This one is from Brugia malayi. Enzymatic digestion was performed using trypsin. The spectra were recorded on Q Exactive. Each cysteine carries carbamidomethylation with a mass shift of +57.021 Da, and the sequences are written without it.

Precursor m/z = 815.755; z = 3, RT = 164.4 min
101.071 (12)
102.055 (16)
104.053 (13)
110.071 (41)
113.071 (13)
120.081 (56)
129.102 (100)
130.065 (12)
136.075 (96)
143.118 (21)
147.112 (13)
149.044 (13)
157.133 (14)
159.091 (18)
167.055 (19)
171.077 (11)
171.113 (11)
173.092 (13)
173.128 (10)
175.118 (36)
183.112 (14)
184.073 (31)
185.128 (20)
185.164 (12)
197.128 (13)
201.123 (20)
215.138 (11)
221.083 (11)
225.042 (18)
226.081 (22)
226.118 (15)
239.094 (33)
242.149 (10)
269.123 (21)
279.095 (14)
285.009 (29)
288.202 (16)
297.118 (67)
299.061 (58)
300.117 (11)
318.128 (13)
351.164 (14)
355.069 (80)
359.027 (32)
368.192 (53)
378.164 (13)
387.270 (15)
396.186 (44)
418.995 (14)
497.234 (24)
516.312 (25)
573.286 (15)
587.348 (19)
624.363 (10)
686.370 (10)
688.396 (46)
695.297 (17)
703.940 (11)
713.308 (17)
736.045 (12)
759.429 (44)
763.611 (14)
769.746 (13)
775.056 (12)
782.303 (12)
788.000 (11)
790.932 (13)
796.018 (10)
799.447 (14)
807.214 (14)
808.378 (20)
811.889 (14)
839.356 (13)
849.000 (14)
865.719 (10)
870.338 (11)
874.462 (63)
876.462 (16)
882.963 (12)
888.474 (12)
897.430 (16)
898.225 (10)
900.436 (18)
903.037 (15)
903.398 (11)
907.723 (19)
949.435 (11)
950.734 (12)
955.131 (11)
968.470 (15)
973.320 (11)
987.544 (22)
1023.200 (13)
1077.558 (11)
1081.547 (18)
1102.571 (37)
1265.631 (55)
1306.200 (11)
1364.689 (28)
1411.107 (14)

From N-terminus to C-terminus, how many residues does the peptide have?
The peptide is 23 residues long.

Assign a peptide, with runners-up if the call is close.
1. [Gln->pyro-Glu]-QNAVTDTLAALVYDIDATAEVLR [99%]

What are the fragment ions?
  136.075 Y immonium
  297.118 b3
  874.462 y8
  1265.631 y11
  368.192 a4
  688.396 y6
  759.429 y7
  396.186 b4
  1102.571 y10
  175.118 y1
  1364.689 y12
  516.312 y4
  497.234 b5
  987.544 y9
  226.081 b2
  269.123 a3
  808.378 b8-H2O
  587.348 y5
  1081.547 b11
  695.297 b7-H2O
  713.308 b7
  288.202 y2
  102.055 E immonium
  897.430 b9
  387.270 y3
  968.470 b10
  378.164 int. VYD
  318.128 int. TDT
  101.071 Q immonium
  300.117 int. TDT-H2O

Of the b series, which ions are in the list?
b2, b3, b4, b5, b7, b9, b10 and b11.

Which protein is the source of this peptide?
LIM zinc-binding domain-containing protein (A0A8L7TGA5), residues 114 to 136 (shared; other genes: 2).

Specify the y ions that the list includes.
y1, y2, y3, y4, y5, y6, y7, y8, y9, y10, y11 and y12.